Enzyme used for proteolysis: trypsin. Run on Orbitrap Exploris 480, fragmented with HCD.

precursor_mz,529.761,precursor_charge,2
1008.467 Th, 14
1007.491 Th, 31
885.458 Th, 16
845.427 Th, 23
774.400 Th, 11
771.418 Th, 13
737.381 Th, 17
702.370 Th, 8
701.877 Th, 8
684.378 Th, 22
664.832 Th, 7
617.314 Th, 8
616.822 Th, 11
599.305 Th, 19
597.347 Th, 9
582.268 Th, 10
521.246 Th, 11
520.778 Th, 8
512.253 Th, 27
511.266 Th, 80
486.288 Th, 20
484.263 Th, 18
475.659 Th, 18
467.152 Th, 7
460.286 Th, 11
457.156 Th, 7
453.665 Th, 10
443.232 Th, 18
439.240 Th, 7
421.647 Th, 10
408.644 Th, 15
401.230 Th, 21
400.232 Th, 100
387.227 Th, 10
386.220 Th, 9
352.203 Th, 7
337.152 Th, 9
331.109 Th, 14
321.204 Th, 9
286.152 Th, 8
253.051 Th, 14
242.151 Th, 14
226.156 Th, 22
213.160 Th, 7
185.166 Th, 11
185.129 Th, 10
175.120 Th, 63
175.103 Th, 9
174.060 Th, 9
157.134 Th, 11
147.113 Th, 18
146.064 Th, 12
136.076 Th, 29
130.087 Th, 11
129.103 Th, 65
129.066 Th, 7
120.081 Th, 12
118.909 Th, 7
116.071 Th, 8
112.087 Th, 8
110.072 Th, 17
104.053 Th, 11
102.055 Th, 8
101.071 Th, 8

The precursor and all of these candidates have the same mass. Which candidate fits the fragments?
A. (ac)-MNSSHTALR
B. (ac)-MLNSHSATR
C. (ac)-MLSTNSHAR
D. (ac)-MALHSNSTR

A.

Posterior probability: 99%
Assigned peaks: 104.05 immonium M, 110.07 immonium H, 112.09 immonium R-NH3, 146.06 a1, 174.06 b1, 175.12 y1, 443.23 y8²⁺, 460.29 y4, 521.25 precursor-NH3²⁺, 597.35 y5, 684.38 y6, 771.42 y7, 885.46 y8